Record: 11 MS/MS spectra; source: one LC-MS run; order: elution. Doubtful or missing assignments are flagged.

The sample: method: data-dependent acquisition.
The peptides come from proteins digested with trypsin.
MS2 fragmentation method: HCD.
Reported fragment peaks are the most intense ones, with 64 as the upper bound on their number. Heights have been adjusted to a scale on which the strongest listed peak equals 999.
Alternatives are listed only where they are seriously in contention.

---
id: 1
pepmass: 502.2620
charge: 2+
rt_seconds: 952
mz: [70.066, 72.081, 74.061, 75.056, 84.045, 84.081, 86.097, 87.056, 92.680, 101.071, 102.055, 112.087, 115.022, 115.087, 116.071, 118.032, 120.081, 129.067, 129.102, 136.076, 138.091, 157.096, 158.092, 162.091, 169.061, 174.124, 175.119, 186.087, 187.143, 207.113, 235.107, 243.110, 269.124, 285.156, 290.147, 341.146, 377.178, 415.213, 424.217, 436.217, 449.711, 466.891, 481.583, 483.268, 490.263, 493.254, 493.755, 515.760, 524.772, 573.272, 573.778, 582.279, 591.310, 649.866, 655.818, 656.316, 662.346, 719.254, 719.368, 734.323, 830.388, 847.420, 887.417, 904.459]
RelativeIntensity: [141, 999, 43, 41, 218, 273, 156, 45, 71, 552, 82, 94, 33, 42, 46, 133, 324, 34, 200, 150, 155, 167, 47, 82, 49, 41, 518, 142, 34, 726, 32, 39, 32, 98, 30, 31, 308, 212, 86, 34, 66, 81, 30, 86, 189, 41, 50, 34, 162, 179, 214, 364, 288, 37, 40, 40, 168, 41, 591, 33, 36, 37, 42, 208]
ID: VGQGATISDR, probability 0.99
Chemical formula: C40H70N14O16 | Precursor error: +0.0 ppm | Backbone bonds with an ion: 8 of 9 | Specificity: one end was not made by the enzyme | Stretches of unproven order: V1-G2
Interpreted peaks:
- immonium V, 72.081
- immonium T, 74.061
- immonium Q-NH3, 84.045
- immonium L/I, 86.097
- immonium Q, 101.071
- immonium R-NH3, 112.087
- internal GA, 129.067
- a2+, 129.102
- b2+, 157.096
- y1-NH3+, 158.092
- y1+, 175.119
- internal GQ, 186.087
- internal GQG, 243.110
- b3+, 285.156
- y2+, 290.147
- y3+, 377.178
- y8-H2O++, 415.213
- y8++, 424.217
- y4+, 490.263
- precursor-H2O++, 493.254
- precursor-H2O++ isotope, 493.755
- y5+, 591.310
- y6+, 662.346
- y7+, 719.368
- y8+, 847.420
- y9-NH3+, 887.417

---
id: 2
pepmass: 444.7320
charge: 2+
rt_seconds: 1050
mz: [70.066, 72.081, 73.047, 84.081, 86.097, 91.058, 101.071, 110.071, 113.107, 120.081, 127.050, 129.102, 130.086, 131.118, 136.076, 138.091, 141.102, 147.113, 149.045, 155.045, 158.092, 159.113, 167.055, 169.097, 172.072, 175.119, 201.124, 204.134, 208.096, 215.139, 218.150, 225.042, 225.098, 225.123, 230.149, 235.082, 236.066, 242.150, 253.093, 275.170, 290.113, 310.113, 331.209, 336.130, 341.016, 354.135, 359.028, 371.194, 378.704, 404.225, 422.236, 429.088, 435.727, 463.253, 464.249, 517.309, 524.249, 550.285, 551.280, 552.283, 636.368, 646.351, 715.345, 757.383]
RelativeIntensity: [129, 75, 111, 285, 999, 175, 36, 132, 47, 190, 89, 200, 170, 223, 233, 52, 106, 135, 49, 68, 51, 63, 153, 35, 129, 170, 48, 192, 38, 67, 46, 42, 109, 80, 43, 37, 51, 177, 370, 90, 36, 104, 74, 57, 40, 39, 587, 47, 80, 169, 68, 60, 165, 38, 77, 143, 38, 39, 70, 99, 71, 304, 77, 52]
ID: no peptide assigned

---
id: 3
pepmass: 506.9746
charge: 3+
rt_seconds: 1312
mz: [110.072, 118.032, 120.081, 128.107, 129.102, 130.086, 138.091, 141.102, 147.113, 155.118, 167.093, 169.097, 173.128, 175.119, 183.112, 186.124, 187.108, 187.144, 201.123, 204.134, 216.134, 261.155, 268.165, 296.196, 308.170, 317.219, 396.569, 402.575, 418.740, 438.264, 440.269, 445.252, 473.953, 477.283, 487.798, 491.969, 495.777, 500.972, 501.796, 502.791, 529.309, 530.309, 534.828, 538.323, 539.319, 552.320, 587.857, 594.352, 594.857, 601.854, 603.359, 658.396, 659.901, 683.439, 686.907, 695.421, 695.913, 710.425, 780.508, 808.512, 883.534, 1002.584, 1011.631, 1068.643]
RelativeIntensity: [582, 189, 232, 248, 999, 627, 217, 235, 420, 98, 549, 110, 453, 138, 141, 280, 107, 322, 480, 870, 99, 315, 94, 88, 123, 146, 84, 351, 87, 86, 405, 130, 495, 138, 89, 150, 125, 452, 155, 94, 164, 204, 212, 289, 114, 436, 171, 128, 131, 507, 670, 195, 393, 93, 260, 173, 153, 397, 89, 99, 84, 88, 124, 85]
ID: VTIH(cam)TARPGIVIGK, probability 0.70; else something else, probability 0.30
Interpreted peaks:
- immonium H, 110.072
- y1-H2O+, 129.102
- y1-NH3+, 130.086
- y1+, 147.113
- a2+, 173.128
- b2-H2O+, 183.112
- y2-H2O+, 186.124
- y2-NH3+, 187.108
- b2+, 201.123
- y2+, 204.134
- internal PGI, 268.165
- b3-H2O+, 296.196
- internal IH(cam), 308.170
- y3+, 317.219
- y11+++, 402.575
- b7++, 418.740
- y12+++, 440.269
- y13+++, 473.953
- b9++, 495.777
- precursor-H2O+++, 500.972
- b10++, 552.320
- y11-H2O++, 594.352
- y11-H2O++ isotope, 594.857
- b11++, 601.854
- y11++, 603.359
- b12++, 658.396
- y12++, 659.901
- y7+, 683.439
- b13++, 686.907
- y13++, 710.425
- y10+, 1011.631

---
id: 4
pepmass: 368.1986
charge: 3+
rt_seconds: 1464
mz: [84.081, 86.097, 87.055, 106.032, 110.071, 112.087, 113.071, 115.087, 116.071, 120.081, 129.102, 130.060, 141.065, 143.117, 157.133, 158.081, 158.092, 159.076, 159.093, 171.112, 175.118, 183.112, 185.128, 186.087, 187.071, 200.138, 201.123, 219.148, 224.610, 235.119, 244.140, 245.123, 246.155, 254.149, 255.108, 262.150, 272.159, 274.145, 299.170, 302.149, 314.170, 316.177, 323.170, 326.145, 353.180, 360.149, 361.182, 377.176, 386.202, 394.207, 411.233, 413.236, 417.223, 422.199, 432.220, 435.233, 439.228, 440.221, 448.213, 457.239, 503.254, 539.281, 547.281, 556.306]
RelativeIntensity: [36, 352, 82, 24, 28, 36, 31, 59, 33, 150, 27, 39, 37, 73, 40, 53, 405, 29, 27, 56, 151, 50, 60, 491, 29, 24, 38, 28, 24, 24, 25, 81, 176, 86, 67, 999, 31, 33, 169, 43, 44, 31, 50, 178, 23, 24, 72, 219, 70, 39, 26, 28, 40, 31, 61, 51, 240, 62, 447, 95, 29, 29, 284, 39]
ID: (cam)-GALSAVVADSR, probability 0.70; else something else, probability 0.30
Interpreted peaks:
- immonium L/I, 86.097
- a1+, 87.055
- immonium R-NH3, 112.087
- internal SA-H2O, 141.065
- internal AV-CO, 143.117
- internal AL-CO, 157.133
- a2+, 158.092
- internal SA, 159.076
- a2+ isotope, 159.093
- internal AV, 171.112
- y1+, 175.118
- internal LS-H2O, 183.112
- internal AL, 185.128
- b2+, 186.087
- internal AD, 187.071
- internal LS, 201.123
- y4++, 224.610
- y2-H2O+, 244.140
- y2-NH3+, 245.123
- internal ALS-H2O, 254.149
- y2+, 262.150
- internal ALS, 272.159
- y5++, 274.145
- b3+, 299.170
- y3-NH3+, 360.149
- y3+, 377.176
- b4+, 386.202
- b5-H2O+, 439.228
- y4+, 448.213
- b5+, 457.239
- y5+, 547.281
- b6+, 556.306

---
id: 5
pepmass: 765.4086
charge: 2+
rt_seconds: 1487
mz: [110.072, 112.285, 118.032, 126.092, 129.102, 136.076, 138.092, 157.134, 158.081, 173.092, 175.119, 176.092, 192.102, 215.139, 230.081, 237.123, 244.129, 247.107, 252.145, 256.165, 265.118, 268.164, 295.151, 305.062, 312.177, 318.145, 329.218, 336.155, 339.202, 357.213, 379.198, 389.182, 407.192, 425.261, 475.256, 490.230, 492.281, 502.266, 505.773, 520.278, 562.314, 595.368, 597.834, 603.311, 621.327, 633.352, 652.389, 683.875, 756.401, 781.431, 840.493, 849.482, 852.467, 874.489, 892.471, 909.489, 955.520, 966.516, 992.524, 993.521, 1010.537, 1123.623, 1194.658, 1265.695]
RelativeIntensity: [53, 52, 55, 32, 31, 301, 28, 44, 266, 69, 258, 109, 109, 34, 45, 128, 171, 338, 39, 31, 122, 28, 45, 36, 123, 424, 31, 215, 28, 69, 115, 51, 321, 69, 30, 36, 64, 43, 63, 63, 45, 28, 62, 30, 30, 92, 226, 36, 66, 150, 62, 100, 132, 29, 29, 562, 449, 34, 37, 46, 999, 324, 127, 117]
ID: YTAAITGAEGK(ac)IHR, probability 0.90
Chemical formula: C67H108N20O21 | Precursor error: +1.9 ppm | Backbone bonds with an ion: 13 of 13 | Stretches of unproven order: none
Interpreted peaks:
- immonium H, 110.072
- immonium K(ac)-NH3, 126.092
- immonium Y, 136.076
- internal TA, 173.092
- y1+, 175.119
- internal IT, 215.139
- a2+, 237.123
- internal TAA, 244.129
- b2-H2O+, 247.107
- internal AAI, 256.165
- b2+, 265.118
- y2-NH3+, 295.151
- y2+, 312.177
- b3-H2O+, 318.145
- b3+, 336.155
- internal TAAI, 357.213
- a4+, 379.198
- b4-H2O+, 389.182
- b4+, 407.192
- y3+, 425.261
- a5+, 492.281
- b5-H2O+, 502.266
- y9++, 505.773
- b5+, 520.278
- y10++, 562.314
- y4+, 595.368
- y11++, 597.834
- b6-H2O+, 603.311
- b6+, 621.327
- y12++, 633.352
- y5+, 652.389
- y13++, 683.875
- precursor-H2O++, 756.401
- y6+, 781.431
- y7+, 852.467
- y8-NH3+, 892.471
- y8+, 909.489
- y9-H2O+, 992.524
- y9-H2O+ isotope, 993.521
- y9+, 1010.537
- y10+, 1123.623
- y11+, 1194.658
- y12+, 1265.695

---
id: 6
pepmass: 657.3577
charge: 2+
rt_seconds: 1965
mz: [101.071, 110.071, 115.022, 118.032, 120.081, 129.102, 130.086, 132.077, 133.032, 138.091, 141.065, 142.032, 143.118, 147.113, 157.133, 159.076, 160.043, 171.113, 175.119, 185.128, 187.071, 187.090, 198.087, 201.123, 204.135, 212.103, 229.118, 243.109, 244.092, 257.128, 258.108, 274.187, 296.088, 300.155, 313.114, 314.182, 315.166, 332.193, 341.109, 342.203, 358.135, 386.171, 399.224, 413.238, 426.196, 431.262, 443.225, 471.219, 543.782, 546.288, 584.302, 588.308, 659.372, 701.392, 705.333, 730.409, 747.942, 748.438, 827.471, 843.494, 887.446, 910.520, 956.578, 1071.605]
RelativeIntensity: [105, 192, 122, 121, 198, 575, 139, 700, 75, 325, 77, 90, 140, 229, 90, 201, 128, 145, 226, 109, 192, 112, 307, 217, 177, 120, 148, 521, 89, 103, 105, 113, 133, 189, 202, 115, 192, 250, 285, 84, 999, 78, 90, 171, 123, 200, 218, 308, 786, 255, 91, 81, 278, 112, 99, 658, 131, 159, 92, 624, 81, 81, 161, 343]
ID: (cam)-GQDIIALDVQGK, probability 0.70; else something else, probability 0.30
Interpreted peaks:
- immonium Q, 101.071
- y1-H2O+, 129.102
- y1-NH3+, 130.086
- y1+, 147.113
- internal IA-CO, 157.133
- internal IA, 185.128
- internal DI-CO, 201.123
- y2+, 204.135
- internal DI, 229.118
- b2+, 243.109
- internal QD, 244.092
- internal ALD, 300.155
- y3-H2O+, 314.182
- y3-NH3+, 315.166
- y3+, 332.193
- b3-NH3+, 341.109
- internal DII, 342.203
- b3+, 358.135
- internal ALDV, 399.224
- internal DIIA, 413.238
- y4+, 431.262
- a4+, 443.225
- b4+, 471.219
- y5+, 546.288
- b5+, 584.302
- y6+, 659.372
- y7+, 730.409
- y8+, 843.494
- y9+, 956.578
- y10+, 1071.605

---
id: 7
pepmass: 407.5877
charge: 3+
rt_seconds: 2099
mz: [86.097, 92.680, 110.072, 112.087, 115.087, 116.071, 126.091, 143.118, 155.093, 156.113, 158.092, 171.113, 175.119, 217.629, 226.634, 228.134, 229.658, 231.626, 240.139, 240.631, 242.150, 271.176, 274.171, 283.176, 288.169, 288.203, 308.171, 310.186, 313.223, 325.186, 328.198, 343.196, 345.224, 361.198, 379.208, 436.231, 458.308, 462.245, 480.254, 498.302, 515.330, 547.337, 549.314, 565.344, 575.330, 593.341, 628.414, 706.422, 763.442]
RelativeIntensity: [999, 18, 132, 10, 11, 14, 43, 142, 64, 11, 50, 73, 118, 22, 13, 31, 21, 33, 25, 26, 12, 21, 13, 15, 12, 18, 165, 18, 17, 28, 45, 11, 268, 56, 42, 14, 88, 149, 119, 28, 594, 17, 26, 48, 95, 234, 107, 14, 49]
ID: HK(ac)ATLLGLGLR, probability 0.90
Chemical formula: C55H97N17O14 | Precursor error: +1.0 ppm | Backbone bonds with an ion: 9 of 10 | Stretches of unproven order: H1-K2
Interpreted peaks:
- immonium L/I, 86.097
- immonium H, 110.072
- immonium R-NH3, 112.087
- immonium K(ac)-NH3, 126.091
- immonium K(ac), 143.118
- y1-NH3+, 158.092
- internal LG, 171.113
- y1+, 175.119
- internal GLG, 228.134
- y4++, 229.658
- b4-H2O++, 231.626
- b4++, 240.631
- internal K(ac)A, 242.150
- y2-NH3+, 271.176
- b5-H2O++, 288.169
- y2+, 288.203
- b2+, 308.171
- internal K(ac)AT-H2O, 325.186
- y3-NH3+, 328.198
- internal K(ac)AT, 343.196
- y3+, 345.224
- b3-H2O+, 361.198
- b3+, 379.208
- y4+, 458.308
- b4-H2O+, 462.245
- b4+, 480.254
- y5-NH3+, 498.302
- y5+, 515.330
- a5+, 565.344
- b5-H2O+, 575.330
- b5+, 593.341
- y6+, 628.414
- b6+, 706.422
- b7+, 763.442

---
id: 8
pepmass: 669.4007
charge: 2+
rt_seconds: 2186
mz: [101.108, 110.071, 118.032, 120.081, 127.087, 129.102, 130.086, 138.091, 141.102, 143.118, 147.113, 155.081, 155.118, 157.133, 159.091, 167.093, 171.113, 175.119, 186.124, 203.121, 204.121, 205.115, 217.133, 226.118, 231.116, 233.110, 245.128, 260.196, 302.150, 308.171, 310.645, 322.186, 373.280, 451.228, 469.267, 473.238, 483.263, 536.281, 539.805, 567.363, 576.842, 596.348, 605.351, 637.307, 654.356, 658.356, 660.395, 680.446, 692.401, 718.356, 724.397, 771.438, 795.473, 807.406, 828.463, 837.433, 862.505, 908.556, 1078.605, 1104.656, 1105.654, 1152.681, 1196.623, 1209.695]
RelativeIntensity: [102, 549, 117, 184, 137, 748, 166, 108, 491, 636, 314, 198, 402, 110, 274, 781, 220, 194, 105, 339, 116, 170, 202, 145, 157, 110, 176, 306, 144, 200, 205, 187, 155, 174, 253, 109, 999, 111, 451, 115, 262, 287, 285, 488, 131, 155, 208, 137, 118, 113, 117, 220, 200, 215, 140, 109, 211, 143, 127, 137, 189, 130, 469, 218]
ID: KGPFIDLH(cam)LLK, probability 0.75; else something else, probability 0.25
Interpreted peaks:
- a1+, 101.108
- immonium H, 110.071
- immonium F, 120.081
- y1-H2O+, 129.102
- y1-NH3+, 130.086
- y1+, 147.113
- b2+, 186.124
- y2+, 260.196
- internal GPF, 302.150
- y3+, 373.280
- internal PFID, 473.238
- b8++, 483.263
- internal IDLH(cam), 536.281
- b9++, 539.805
- y4+, 567.363
- y9++, 576.842
- b10++, 596.348
- y10++, 605.351
- b6+, 658.356
- precursor-H2O++, 660.395
- y5+, 680.446
- b7+, 771.438
- y6+, 795.473
- y7+, 908.556
- b9+, 1078.605
- y9+, 1152.681
- y10+, 1209.695

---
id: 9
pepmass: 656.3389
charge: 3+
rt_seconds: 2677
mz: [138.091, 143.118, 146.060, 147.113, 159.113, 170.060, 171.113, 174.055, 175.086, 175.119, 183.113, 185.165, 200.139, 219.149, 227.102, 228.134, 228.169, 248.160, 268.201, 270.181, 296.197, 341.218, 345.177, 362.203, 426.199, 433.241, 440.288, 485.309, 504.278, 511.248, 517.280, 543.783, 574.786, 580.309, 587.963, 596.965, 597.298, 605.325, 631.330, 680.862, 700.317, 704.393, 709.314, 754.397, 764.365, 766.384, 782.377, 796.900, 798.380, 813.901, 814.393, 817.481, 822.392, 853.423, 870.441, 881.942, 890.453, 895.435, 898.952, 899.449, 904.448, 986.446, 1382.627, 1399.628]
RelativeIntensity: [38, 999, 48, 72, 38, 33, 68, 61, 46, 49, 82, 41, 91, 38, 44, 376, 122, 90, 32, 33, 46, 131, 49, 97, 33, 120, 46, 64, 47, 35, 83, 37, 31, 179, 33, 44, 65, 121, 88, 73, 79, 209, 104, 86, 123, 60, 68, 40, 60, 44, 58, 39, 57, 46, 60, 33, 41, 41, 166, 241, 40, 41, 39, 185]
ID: (cam)-IGLVSISDRASSGIYEDK, probability 0.40; else something else, probability 0.60
Interpreted peaks:
- a1+, 143.118
- y1+, 147.113
- b1+, 171.113
- a2+, 200.139
- b2+, 228.134
- internal GLV, 270.181
- b3+, 341.218
- internal SSGI, 345.177
- b4+, 440.288
- y14++, 764.365
- y15++, 813.901
- y16++, 870.441
- y17++, 898.952
- y17++ isotope, 899.449

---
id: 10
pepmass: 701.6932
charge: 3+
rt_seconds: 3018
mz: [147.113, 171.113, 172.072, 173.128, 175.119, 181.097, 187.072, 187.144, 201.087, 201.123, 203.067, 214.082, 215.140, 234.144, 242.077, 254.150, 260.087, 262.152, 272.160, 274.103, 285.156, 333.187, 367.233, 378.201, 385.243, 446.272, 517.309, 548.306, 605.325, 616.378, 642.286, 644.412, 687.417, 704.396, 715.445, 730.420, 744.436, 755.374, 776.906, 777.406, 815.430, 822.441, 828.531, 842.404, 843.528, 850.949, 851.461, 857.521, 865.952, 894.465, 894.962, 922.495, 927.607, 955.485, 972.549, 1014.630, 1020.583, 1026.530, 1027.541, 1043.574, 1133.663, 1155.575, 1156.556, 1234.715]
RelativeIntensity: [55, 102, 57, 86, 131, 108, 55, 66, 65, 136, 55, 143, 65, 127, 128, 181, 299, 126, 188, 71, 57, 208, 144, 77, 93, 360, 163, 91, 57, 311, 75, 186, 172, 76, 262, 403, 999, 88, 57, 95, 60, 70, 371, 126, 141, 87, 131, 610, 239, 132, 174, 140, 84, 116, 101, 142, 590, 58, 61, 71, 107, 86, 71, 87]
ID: (cam)-SDLSADINEHLIVELYSK, probability 0.35; else something else, probability 0.65
Interpreted peaks:
- y1+, 147.113
- y2+, 234.144
- b2-H2O+, 242.077
- b2+, 260.087
- y14++, 822.441
- y15++, 865.952
- y16++, 922.495

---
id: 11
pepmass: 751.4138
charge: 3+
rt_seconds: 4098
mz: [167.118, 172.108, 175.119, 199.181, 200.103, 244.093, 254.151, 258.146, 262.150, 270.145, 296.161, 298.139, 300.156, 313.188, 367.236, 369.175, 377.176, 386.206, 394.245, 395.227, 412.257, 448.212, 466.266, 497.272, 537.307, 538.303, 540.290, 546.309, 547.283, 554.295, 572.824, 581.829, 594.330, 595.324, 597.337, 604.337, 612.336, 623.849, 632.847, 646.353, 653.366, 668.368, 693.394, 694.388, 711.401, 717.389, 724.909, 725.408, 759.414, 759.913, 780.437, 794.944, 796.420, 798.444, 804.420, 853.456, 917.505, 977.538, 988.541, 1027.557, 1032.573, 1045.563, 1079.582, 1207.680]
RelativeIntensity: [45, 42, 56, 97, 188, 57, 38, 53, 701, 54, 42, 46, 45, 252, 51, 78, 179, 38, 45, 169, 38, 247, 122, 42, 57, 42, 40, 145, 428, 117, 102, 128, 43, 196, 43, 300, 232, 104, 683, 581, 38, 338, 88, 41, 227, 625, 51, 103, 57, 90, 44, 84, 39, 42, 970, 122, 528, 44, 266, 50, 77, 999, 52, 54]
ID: unidentified